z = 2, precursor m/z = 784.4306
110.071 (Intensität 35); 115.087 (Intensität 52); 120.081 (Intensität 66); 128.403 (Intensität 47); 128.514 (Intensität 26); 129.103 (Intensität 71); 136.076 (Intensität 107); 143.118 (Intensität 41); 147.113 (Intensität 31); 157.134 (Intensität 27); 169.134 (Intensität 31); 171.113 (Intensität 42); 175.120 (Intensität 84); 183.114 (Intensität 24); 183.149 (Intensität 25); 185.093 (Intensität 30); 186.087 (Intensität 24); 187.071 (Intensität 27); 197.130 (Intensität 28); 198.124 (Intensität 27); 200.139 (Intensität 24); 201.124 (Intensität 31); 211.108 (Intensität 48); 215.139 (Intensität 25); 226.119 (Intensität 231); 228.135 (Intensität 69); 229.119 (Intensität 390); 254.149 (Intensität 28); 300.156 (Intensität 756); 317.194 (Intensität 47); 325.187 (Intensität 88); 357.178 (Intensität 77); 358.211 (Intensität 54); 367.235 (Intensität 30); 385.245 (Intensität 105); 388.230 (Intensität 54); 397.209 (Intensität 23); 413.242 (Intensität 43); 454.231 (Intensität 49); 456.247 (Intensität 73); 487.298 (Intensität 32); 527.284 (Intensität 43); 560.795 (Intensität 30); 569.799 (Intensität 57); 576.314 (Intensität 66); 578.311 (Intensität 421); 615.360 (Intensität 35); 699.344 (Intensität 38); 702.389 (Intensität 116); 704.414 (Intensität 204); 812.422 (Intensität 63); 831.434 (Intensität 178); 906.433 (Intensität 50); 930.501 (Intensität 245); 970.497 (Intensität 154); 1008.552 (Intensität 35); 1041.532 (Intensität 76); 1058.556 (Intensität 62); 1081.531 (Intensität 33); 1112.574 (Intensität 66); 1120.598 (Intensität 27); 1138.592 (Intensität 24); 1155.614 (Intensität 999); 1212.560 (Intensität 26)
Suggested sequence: LDALPQVESQVAAAR (99%)
Formula: C67H114N20O23 | Mass error: +6.4 ppm | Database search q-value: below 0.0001 | Taxon: Mus musculus | Order not shown by the fragments: L1-D2
Interpreted peaks: {"143.118": "int. VA-CO", "171.113": "int. VA", "175.120": "y1+", "187.071": "int. DA", "198.124": "int. PQ-CO", "200.139": "int. QV-CO", "201.124": "a2+", "211.108": "b2-H2O+", "226.119": "int. PQ", "228.135": "int. QV", "229.119": "b2+", "300.156": "b3+", "317.194": "y3+", "325.187": "int. PQV", "357.178": "int. QVE", "385.245": "a4+", "388.230": "y4+", "397.209": "int. DALP", "413.242": "b4+", "454.231": "int. PQVE", "487.298": "y5+", "569.799": "y11-NH3++", "578.311": "y11++", "615.360": "y6+", "702.389": "y7+", "831.434": "y8+", "930.501": "y9+", "1041.532": "y10-NH3+", "1058.556": "y10+", "1138.592": "y11-NH3+", "1155.614": "y11+"}

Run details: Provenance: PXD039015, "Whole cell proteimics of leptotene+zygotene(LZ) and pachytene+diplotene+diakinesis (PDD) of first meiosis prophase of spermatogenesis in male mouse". Sample source (organism): Mus musculus. Digestion was done with trypsin. Fragmentation: HCD; instrument: Q Exactive Plus.